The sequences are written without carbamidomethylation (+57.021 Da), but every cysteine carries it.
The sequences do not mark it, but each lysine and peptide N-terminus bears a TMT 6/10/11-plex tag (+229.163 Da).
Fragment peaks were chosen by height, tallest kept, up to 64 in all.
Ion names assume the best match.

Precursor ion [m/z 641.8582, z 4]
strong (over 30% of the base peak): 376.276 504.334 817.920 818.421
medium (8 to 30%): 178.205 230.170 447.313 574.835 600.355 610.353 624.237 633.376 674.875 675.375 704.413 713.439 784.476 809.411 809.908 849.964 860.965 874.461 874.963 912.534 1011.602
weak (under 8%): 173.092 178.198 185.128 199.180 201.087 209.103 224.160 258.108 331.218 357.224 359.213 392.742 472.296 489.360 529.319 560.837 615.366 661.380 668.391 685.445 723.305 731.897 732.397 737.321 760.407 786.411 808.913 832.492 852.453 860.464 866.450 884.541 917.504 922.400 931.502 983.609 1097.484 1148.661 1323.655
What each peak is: y1+ (376.28), y2+ (447.31), y2++ (224.16), y3+ (504.33), y4+ (633.38), y5+ (704.41), b1+ (359.21), b2+ (472.30), b3+ (529.32), b4+ (600.36), b5+ (713.44), b6+ (784.48), b7+ (912.53), b8+ (1011.60), b9+ (1148.66), b9++ (574.84), b10++ (610.35), b11++ (674.88), b12++ (731.90), b13++ (760.41), b14++ (817.92), b15++ (874.46), y4-H2O+ (615.37), b14-H2O++ (808.91), b14-NH3++ (809.41), a1+ (331.22), a5+ (685.45), a7+ (884.54), a8+ (983.61), internal AE-CO (173.09), internal AI (185.13), internal AE (201.09), internal HA (209.10), internal AEG (258.11), whole tag (230.17), b11++ isotope (675.38), b12++ isotope (732.40), b14-NH3++ isotope (809.91), b14++ isotope (818.42), b15++ isotope (874.96)
First choice: EIGAIAQVHAENGDLIAEGAK (firm)
Molecular formula: C106[13C]8H188N28[15N]2O36; Precursor error: +1.0 ppm; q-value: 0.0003; Order not shown by the fragments: none

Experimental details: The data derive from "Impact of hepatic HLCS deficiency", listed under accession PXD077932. Taxonomy: Mus musculus. Sample details: run type: fraction series; material: liver; genotype: Hlcs floxed; time: 24 h fasted; tmt mix: eGFP-injected control and iCre-injected Hlcs liver knockout; fraction: 14. Enzymatic digestion was performed using trypsin. Fragment spectra were generated by HCD and measured on Orbitrap Fusion Lumos.